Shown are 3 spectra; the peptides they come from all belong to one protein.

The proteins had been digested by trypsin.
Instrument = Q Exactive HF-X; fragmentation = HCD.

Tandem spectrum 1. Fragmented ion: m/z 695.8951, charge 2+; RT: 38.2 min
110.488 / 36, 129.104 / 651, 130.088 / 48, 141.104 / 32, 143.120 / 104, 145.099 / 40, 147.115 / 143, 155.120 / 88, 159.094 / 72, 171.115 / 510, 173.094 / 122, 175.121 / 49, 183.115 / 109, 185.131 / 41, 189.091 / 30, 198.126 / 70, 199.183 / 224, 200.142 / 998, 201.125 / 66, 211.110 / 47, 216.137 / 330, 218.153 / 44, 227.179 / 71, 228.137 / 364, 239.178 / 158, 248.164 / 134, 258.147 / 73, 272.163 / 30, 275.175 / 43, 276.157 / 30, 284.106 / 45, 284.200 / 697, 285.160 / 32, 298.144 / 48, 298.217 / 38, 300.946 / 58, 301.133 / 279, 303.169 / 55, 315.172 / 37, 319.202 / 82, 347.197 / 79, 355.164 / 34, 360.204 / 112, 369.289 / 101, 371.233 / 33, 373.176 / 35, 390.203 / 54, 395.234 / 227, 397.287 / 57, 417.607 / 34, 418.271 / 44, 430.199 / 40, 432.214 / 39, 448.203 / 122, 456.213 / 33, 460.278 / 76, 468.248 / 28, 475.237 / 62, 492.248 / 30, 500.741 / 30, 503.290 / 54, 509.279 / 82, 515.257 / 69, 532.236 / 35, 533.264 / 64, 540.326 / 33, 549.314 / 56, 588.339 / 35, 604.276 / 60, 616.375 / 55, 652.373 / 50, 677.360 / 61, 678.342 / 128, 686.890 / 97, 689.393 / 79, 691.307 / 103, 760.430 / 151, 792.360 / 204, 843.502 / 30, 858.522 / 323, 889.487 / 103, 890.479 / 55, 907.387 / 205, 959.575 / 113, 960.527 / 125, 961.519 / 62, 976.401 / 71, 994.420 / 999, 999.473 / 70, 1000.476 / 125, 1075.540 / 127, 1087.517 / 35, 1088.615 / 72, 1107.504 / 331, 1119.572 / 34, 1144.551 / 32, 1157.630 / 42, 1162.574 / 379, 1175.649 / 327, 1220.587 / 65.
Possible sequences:
1) SKSETPVIMVTAK: 99%
Fragment matches: 129.10 (y1-H2O); 130.09 (y1-NH3); 147.12 (y1); 198.13 (b2-H2O); 200.14 (y2-H2O); 201.13 (y2-NH3); 216.14 (b2); 218.15 (y2); 275.18 (a3); 285.16 (b3-H2O); 303.17 (b3); 319.20 (y3); 418.27 (y4); 432.21 (b4); 515.26 (b5-H2O); 533.26 (b5); 549.31 (y5); 652.37 (y12 2+); 686.89 (precursor-H2O 2+); 858.52 (y8); 959.58 (y9); 1088.62 (y10); 1157.63 (y11-H2O); 1175.65 (y11)
Probable second peptide in the scan: NLSDAEATQLAEK, 2+, precursor 695.36. Ions: 228.14 (b2); 276.16 (y2); 315.17 (b3); 347.20 (y3); 430.20 (b4); 588.34 (y5); 689.39 (y6); 760.43 (y7); 1075.54 (y10); 1162.57 (y11)

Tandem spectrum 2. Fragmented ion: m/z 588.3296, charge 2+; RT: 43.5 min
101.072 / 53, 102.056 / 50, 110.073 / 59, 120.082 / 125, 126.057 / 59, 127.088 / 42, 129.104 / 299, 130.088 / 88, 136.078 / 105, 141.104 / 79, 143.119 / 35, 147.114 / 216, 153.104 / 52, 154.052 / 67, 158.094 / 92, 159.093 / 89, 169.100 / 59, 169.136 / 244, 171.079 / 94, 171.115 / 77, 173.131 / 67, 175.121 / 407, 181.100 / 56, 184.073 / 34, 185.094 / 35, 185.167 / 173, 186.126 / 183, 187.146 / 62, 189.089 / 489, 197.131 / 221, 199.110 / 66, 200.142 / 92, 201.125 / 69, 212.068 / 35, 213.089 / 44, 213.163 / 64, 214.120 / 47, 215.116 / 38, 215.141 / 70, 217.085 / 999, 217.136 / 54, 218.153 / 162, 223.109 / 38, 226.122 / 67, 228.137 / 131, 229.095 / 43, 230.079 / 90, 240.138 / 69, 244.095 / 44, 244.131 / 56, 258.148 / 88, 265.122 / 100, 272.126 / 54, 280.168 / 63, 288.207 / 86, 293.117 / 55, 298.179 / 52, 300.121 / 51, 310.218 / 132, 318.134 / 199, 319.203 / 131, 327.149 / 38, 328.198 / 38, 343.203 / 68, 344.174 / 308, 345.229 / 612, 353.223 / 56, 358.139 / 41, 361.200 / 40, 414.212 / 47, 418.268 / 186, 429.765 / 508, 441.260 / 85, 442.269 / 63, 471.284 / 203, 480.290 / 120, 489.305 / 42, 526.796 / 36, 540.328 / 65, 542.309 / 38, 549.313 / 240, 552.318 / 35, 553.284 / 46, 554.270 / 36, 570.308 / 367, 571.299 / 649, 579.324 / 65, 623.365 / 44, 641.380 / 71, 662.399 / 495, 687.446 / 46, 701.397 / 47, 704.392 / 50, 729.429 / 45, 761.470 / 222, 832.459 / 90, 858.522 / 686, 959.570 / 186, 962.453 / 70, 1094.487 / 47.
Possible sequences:
1) SETPVIMVTAK: 99%
Fragment matches: 102.06 (imm E); 129.10 (y1-H2O); 130.09 (y1-NH3); 147.11 (y1); 169.14 (internal PV-CO); 171.12 (internal TP-CO); 181.10 (internal TP-H2O); 185.17 (internal VI-CO); 189.09 (a2); 197.13 (internal PV); 199.11 (internal TP); 200.14 (y2-H2O); 201.13 (y2-NH3); 213.16 (internal VI); 217.09 (b2); 218.15 (y2); 280.17 (internal TPV-H2O); 298.18 (internal TPV); 300.12 (b3-H2O); 310.22 (internal PVI); 318.13 (b3); 319.20 (y3); 418.27 (y4); 429.77 (y8 2+); 441.26 (internal PVIM); 471.28 (y9-H2O 2+); 480.29 (y9 2+); 540.33 (internal PVIMV); 549.31 (y5); 579.32 (precursor-H2O 2+); 641.38 (internal PVIMVT); 662.40 (y6); 761.47 (y7); 858.52 (y8); 959.57 (y9)

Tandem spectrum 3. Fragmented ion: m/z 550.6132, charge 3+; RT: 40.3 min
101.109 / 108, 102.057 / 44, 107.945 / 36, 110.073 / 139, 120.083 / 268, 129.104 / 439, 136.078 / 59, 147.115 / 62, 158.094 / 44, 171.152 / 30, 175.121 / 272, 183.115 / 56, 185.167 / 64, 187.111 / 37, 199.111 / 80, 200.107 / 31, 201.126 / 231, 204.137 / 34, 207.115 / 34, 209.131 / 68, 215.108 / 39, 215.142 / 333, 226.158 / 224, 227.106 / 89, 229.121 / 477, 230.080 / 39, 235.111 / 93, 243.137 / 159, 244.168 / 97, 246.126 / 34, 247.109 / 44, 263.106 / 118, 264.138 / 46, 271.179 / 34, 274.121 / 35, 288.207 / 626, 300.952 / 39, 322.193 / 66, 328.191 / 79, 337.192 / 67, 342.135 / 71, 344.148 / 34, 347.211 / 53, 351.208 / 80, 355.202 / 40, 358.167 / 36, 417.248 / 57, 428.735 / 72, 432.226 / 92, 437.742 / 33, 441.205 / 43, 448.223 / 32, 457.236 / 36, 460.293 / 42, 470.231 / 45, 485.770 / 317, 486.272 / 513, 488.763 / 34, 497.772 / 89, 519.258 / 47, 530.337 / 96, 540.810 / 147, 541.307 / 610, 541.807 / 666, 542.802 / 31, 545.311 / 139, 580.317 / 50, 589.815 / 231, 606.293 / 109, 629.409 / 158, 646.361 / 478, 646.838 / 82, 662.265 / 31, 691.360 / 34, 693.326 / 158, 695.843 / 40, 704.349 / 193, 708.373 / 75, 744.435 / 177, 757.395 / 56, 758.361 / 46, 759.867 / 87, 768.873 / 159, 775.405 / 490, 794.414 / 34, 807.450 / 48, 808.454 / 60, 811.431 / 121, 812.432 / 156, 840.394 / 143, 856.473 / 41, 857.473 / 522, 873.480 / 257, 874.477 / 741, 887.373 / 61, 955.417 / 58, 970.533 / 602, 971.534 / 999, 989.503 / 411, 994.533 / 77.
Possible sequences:
1) IEDNPSHPNWLATR: 99%
Fragment matches: 102.06 (imm E); 110.07 (imm H); 158.09 (y1-NH3); 175.12 (y1); 215.14 (a2); 243.14 (b2); 347.21 (y3); 358.17 (b3); 460.29 (y4); 488.76 (y8-H2O 2+); 497.77 (y8 2+); 589.82 (y10 2+); 646.84 (y11 2+); 695.84 (y12-NH3 2+); 704.35 (y12 2+); 759.87 (y13-H2O 2+); 768.87 (y13 2+); 857.47 (y7); 994.53 (y8)
Probable second peptide in the scan: KPEDVLEIR, 2+, precursor 549.82. Ions: 226.16 (b2); 288.21 (y2); 355.20 (b3); 417.25 (y3); 470.23 (b4); 530.34 (y4); 629.41 (y5); 744.44 (y6); 811.43 (b7); 873.48 (y7); 970.53 (y8)

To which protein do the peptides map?
Transcriptional regulatory protein WalR (KII88_08455, A0AB35G179, Leuconostoc gelidum).

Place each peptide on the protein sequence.
SKSETPVIMVTAK (69-81), SETPVIMVTAK (71-81), IEDNPSHPNWLATR (210-223).

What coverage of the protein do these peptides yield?
Covered residues: 27/235 (11%).